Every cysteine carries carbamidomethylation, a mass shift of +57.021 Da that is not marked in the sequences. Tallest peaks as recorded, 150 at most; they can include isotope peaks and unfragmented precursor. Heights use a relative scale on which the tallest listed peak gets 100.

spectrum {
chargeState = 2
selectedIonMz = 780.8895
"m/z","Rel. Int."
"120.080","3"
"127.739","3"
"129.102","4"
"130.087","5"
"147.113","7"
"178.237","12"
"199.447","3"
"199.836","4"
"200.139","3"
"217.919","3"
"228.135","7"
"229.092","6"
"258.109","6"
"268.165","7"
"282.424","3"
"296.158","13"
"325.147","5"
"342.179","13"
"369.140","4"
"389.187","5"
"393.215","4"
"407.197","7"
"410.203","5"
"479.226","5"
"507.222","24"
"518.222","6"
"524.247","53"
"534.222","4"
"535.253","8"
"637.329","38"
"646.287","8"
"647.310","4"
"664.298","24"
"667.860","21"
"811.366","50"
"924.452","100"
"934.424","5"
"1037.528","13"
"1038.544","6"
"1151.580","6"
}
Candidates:
- [Gln->pyro-Glu]-QAINNILFEQEMK, secure
Calculated mass: 1559.7654 Da
Mass error: -0.6 ppm
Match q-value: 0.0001
Taxon: Trichoplusia ni
Matched peaks: imm(F) (120.080), y1-H2O (129.102), y1-NH3 (130.087), y1 (147.113), IN-CO internal (200.139), IN internal (228.135), NN internal (229.092), EQ internal (258.109), a3 (268.165), b3 (296.158), INN internal (342.179), y3-H2O (389.187), y3 (407.197), b4 (410.203), b5-NH3 (507.222), y4-NH3 (518.222), b5 (524.247), FEQE internal (534.222), y4 (535.253), b6 (637.329), y5-H2O (646.287), y5 (664.298), y6 (811.366), y7 (924.452), y8 (1037.528), y9 (1151.580)

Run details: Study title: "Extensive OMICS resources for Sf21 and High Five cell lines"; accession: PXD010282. The study covers Spodoptera frugiperda and Trichoplusia ni. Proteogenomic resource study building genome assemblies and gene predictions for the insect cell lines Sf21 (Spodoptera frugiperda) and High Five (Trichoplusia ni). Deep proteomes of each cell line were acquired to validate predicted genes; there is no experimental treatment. Experimental condition: strain: High Five; material: cells; extract: tryptic peptides, high pH reversed-phase prefractionated; method: MaxQuant Andromeda peak list, HCD FTMS. The proteins underwent trypsin digestion. Charge deconvolution was applied to those fragments whose charge was readable.